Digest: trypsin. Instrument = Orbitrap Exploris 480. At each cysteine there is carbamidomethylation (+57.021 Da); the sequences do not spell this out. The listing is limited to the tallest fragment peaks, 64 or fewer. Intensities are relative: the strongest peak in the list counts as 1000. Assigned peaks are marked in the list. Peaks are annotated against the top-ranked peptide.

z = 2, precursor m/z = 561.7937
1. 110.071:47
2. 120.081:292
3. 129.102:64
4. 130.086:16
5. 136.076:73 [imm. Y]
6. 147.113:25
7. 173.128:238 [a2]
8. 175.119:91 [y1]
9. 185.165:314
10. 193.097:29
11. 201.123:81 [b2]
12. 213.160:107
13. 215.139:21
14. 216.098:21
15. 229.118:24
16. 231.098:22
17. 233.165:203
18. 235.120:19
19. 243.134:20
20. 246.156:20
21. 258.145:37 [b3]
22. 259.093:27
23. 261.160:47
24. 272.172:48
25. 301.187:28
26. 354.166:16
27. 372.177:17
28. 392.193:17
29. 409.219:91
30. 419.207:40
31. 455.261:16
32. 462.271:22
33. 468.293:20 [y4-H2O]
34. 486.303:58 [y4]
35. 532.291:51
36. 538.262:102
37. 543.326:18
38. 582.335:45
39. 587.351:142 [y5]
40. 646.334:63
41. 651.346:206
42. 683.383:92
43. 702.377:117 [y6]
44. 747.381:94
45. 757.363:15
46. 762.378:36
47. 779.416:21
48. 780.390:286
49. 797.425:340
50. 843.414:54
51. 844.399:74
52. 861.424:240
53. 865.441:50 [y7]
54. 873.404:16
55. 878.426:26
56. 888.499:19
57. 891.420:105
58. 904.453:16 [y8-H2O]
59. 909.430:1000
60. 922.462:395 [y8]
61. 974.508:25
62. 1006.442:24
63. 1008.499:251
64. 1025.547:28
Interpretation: SLGYDTPTIR - 0.98
Modified residues: none
Chemical formula: C49H79N13O17
Error: +1.0 ppm
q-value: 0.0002
Observed mass: 1121.573 Da
Termini: one end was not made by the enzyme